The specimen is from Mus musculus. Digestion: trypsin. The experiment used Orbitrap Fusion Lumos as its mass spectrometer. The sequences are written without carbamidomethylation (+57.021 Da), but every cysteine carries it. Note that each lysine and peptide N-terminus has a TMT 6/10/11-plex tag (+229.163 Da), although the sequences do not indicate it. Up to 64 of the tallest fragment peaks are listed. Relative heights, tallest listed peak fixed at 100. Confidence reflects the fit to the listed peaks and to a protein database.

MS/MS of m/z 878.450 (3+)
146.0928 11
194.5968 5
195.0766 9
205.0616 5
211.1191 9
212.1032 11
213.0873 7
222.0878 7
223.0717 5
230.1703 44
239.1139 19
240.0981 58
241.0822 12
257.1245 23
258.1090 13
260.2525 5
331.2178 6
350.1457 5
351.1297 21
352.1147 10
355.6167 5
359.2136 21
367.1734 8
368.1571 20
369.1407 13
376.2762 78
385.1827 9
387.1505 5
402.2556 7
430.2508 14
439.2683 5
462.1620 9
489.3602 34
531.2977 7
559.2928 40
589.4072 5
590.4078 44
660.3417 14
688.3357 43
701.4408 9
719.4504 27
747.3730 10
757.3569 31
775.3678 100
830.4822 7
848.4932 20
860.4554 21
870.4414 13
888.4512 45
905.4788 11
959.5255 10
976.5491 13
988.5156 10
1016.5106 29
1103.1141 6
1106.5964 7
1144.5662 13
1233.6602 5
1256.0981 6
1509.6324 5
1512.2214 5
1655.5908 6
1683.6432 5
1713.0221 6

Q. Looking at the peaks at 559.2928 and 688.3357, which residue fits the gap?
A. The spacing of 129.0429 matches glutamate (E), whose residue mass is 129.0426.

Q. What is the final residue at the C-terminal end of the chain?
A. Lysine, written K.

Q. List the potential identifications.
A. EAEESLQQQQQEQEETLK (very high, 99%)

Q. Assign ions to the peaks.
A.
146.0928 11 unknown
194.5968 5 unknown
195.0766 9 unknown
205.0616 5 unknown
211.1191 9 unknown
212.1032 11 unknown
213.0873 7 unknown
222.0878 7 unknown
223.0717 5 unknown
230.1703 44 cleaved tag
239.1139 19 unknown
240.0981 58 QE-H2O internal
241.0822 12 unknown
257.1245 23 QQ internal
258.1090 13 QE internal
260.2525 5 unknown
331.2178 6 a1
350.1457 5 unknown
351.1297 21 unknown
352.1147 10 unknown
355.6167 5 unknown
359.2136 21 b1
367.1734 8 unknown
368.1571 20 unknown
369.1407 13 EQE-H2O internal
376.2762 78 y1
385.1827 9 QQQ internal
387.1505 5 EQE internal
402.2556 7 a2
430.2508 14 b2
439.2683 5 unknown
462.1620 9 unknown
489.3602 34 y2
531.2977 7 a3
559.2928 40 b3
589.4072 5 unknown
590.4078 44 y3
660.3417 14 a4
688.3357 43 b4
701.4408 9 y4-H2O
719.4504 27 y4
747.3730 10 a5
757.3569 31 b5-H2O
775.3678 100 b5
830.4822 7 y5-H2O
848.4932 20 y5
860.4554 21 a6
870.4414 13 b6-H2O
888.4512 45 b6
905.4788 11 unknown
959.5255 10 y6-NH3
976.5491 13 y6
988.5156 10 a7
1016.5106 29 b7
1103.1141 6 unknown
1106.5964 7 unknown
1144.5662 13 b8
1233.6602 5 y8
1256.0981 6 unknown
1509.6324 5 unknown
1512.2214 5 unknown
1655.5908 6 unknown
1683.6432 5 unknown
1713.0221 6 unknown

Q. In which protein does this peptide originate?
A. GRIP1-associated protein 1 (Gripap1, Q8VD04), residues 496 to 513.

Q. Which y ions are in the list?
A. y1, y2, y3, y4, y5, y6 and y8.

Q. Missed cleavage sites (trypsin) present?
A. The peptide contains none.

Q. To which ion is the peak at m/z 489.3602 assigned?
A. m/z 489.3602 corresponds to y2, i.e. the last 2 residues (LK), charge 1+.